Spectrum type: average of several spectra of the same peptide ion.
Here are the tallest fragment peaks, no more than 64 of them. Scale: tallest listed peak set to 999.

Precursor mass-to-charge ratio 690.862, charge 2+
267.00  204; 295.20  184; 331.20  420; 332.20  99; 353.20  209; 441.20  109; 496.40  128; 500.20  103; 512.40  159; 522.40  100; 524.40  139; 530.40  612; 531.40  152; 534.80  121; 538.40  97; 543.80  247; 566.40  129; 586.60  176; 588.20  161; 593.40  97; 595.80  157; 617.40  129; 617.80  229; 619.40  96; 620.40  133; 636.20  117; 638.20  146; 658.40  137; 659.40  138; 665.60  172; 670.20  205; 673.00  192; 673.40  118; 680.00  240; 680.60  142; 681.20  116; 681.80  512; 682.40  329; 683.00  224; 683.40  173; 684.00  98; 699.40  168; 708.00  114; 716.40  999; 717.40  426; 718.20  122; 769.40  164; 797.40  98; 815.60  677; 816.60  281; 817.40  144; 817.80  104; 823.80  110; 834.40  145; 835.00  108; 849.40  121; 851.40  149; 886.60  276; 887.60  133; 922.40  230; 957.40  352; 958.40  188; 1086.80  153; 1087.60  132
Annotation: 331.20 -> y3 | 530.40 -> y5 | 659.40 -> y6 | 716.40 -> y7 | 815.60 -> y8 | 886.60 -> y9 | 957.40 -> y10 | 1086.80 -> y11 | 543.80 -> y11^2 | 617.40 -> y12^2 | 295.20 -> b2 | 566.40 -> b5 | 851.40 -> b8 | 922.40 -> b9 | 512.40 -> y5-H2O | 538.40 -> a5 | 681.80 -> precursor-H2O^2 | 531.40 -> y5 isotope | 717.40 -> y7 isotope | 816.60 -> y8 isotope | 887.60 -> y9 isotope | 958.40 -> y10 isotope
Hits:
1. FFEAAVGEAKPSK - 99%
Modifications: none
Calculated monoisotopic mass: 1379.7085 Da
Matched intensity: 52%
Cleavages seen: 10 of 12
Residues whose order the peaks leave open: P11-K13

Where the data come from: Material from Danio rerio was analysed. Acquired with CID fragmentation. Fragment tolerance: 0.5 m/z.